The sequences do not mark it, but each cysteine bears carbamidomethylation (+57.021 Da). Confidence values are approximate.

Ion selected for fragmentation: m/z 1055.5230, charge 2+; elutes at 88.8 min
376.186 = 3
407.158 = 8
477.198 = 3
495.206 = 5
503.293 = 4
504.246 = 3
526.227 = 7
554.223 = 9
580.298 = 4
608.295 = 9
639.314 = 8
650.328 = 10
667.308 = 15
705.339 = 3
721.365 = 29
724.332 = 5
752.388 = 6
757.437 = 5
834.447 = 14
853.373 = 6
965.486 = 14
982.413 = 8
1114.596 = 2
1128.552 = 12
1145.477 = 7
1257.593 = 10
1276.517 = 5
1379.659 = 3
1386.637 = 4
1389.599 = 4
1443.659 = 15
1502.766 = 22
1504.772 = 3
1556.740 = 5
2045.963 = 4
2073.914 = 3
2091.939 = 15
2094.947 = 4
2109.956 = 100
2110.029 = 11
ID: YQDFLGKEYMIAM[+15.9949]QSLR with an M+1 precursor
P(correct): 0.90
Close rivals: nothing close
PTMs: oxidation on M13 | Calculated monoisotopic mass: 2108.0071 Da | Share of listed intensity explained: 37% | Bond coverage: 11 of 16 | Neutral mass: 2109.031 Da (M+1 peak) | Residues the ladder does not order: Y1-D3, Q14-R17
Peak assignments: internal DFL at 376.186, b3 at 407.158, y4 at 503.293, internal QDFL at 504.246, a4 at 526.227, b4 at 554.223, a5 at 639.314, y5 at 650.328, b5 at 667.308, y6 at 721.365, b6 at 724.332, y7 at 834.447, y8 at 965.486, y9 at 1128.552, y10 at 1257.593

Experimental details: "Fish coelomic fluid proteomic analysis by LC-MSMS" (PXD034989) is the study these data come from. Proteolysis was carried out with trypsin. For these measurements the instrument was timsTOF Pro.